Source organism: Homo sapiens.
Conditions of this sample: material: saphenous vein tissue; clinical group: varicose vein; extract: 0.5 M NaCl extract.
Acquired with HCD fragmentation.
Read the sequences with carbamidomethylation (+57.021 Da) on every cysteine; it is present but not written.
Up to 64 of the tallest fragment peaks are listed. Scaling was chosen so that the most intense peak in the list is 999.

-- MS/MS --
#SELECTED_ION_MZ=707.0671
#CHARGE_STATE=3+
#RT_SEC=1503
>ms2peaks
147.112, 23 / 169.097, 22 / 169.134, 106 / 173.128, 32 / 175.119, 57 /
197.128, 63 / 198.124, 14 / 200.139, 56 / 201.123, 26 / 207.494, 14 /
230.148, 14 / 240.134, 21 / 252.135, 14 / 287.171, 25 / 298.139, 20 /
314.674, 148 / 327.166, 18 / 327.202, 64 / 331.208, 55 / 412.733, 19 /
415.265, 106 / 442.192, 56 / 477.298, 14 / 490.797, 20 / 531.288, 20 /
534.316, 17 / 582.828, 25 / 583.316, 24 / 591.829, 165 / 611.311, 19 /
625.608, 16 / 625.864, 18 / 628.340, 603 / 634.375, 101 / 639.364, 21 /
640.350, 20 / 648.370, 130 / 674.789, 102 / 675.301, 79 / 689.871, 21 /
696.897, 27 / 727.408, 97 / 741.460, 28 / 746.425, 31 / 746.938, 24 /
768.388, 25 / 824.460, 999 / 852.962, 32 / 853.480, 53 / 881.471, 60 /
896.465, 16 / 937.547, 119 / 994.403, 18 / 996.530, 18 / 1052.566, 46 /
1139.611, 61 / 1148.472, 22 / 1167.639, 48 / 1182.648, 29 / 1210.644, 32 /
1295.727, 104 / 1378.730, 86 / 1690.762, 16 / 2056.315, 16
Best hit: KSAKPTKPAASDLPVPAEGVR, 99%
Modifications: none | Formula: C93H159N27O29 | Calculated mass: 2118.1797 Da | Explained intensity: 82% | Protein: Caldesmon (CALD1, Q05682) | Location: 690-710 | Taxon: Homo sapiens | Order not fixed by the main ion series: K1-A3, P5-K7, P8-A9, A17-E18, G19-V20
Ion assignments: y(1) 175.119, y(3) 331.208, y(5) 531.288, y(6) 628.340, y(6) 2+ 314.674, y(7) 727.408, y(8) 824.460, y(8) 2+ 412.733, y(9) 937.547, y(10) 1052.566, y(11) 1139.611, y(12) 1210.644, y(14) 1378.730, y(14) 2+ 689.871, y(17) 2+ 852.962, b(3) 287.171, b(4) 415.265, b(7) 741.460, b(10) 2+ 490.797, b(11) 2+ 534.316, b(12) 1182.648, b(12) 2+ 591.829, b(13) 1295.727, b(13) 2+ 648.370, b(14) 2+ 696.897, b(15) 2+ 746.425, y(6)-NH3 611.311, b(2)-H2O 198.124, b(12)-H2O 2+ 582.828, b(12)-NH3 2+ 583.316, b(13)-H2O 2+ 639.364, int. PA 169.097, int. PV-CO 169.134, int. PV 197.128, int. AK 200.139, int. TK 230.148, int. PAA 240.134, int. PAE 298.139, int. PAAS 327.166, int. KPT 327.202, int. PAASD 442.192